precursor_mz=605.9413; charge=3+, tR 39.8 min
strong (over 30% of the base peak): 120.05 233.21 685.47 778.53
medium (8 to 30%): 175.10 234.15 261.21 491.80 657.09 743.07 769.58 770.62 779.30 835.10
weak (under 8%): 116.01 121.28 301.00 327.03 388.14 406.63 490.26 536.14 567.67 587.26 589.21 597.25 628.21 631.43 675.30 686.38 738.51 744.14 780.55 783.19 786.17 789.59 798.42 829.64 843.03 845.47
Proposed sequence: FLADGGSADTC[Carbamidomethyl]DQFRR, 99%
Modified residues: carbamidomethylation on C11
Matched intensity: 66%
Bond coverage: 8 of 15
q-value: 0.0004
Protein match: Ankyrin repeat domain-containing protein 2 (ANKRD2, Q9GZV1)
Species: Homo sapiens
Observed mass: 1814.802 Da
Ions assigned:
778.53  y14^2
233.21  a2
685.47  y12^2
120.05  F immonium
743.07  y13^2
261.21  b2
491.80  y7^2
835.10  y15^2
657.09  y11^2
769.58  y14-18^2
175.10  y1
628.21  y10^2

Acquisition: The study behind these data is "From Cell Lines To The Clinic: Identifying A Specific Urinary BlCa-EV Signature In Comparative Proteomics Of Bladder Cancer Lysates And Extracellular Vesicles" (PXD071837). Species: Homo sapiens. Peptides were generated by digestion with trypsin. Instrument: Orbitrap Eclipse, HCD. MS2 resolution: low (0.5 m/z tolerance).